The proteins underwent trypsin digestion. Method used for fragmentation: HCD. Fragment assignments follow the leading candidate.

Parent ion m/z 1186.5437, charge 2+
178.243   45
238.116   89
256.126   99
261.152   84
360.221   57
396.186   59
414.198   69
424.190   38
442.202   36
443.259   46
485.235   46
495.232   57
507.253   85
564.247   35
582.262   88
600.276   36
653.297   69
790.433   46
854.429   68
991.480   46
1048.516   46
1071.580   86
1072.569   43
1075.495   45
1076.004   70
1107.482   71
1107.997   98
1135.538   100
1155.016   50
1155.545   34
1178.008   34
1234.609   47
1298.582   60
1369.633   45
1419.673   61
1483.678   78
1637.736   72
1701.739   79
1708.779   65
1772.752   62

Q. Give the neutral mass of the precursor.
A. The value is 2371.073 Da, the product of (m/z − 1.00728) and 2.

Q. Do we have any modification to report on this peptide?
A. Yes, the peptide is modified: oxidation on M19.

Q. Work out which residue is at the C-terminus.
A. Lysine (K)

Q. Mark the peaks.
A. y(2) +NK = 261.152, y(3) +V = 360.221, y(4) +M[Oxidation] = 507.253, y(7) +SFI = 854.429, y(8) +H = 991.480, y(9) +G = 1048.516, y(10) +S = 1135.538, y(11) +Y = 1298.582, y(12) +A = 1369.633, y(13) +N = 1483.678, y(15) +SM = 1701.739, y(16) +A = 1772.752, y(20)^2 = 1107.482, b(3) +GTP = 256.126, b(5) +AS = 414.198, b(6) +W = 600.276, y(7)-64 = 790.433, y(11)-64 = 1234.609, y(16)-64 = 1708.779, y(20)-64^2 = 1075.495, b(3)-18 = 238.116, b(5)-18 = 396.186, b(6)-18 = 582.262, b(7)-18 = 653.297, precursor-17^2 = 1178.008, internal-PASW = 442.202, y(20)-64^2+i = 1076.004

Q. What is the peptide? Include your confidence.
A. GTPASWASMNAYSGHSFIM[Oxidation]VNK
Conf.: secure, 99%
Close rivals: none

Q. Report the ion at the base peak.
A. The peak at m/z 1135.538 is y(10): the last 10 residues (SGHSFIMVNK), charge 1+.

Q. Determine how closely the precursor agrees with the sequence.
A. A theoretical m/z of 1186.5435 puts the error at +0.1 ppm.